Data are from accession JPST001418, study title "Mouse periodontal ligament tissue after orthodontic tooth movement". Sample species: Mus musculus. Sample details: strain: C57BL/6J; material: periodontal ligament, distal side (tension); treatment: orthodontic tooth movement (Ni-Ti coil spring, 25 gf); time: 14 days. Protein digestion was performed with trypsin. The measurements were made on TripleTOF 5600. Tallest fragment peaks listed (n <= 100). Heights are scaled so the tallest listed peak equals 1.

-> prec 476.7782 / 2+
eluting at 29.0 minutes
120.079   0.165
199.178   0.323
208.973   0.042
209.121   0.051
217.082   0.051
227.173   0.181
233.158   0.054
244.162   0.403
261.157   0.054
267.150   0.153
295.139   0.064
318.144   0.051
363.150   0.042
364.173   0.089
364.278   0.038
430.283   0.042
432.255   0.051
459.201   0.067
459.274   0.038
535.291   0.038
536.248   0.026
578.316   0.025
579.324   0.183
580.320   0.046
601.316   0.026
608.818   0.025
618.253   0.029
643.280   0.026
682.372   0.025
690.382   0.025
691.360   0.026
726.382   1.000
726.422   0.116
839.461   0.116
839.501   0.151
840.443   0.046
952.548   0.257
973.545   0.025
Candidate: ILFFSTPK (prob. 95%)
Modifications: none | Elemental formula: C48H73N9O11 | Calculated monoisotopic mass: 951.5430 Da | Bonds covered: 4 of 7 | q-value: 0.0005 | Precursor neutral mass: 951.542 Da
Annotated peaks: 120.079 = immonium F, 199.178 = a2, 227.173 = b2, 244.162 = y2, 261.157 = internal LF, 579.324 = y5, 726.382 = y6, 839.461 = y7, 952.548 = p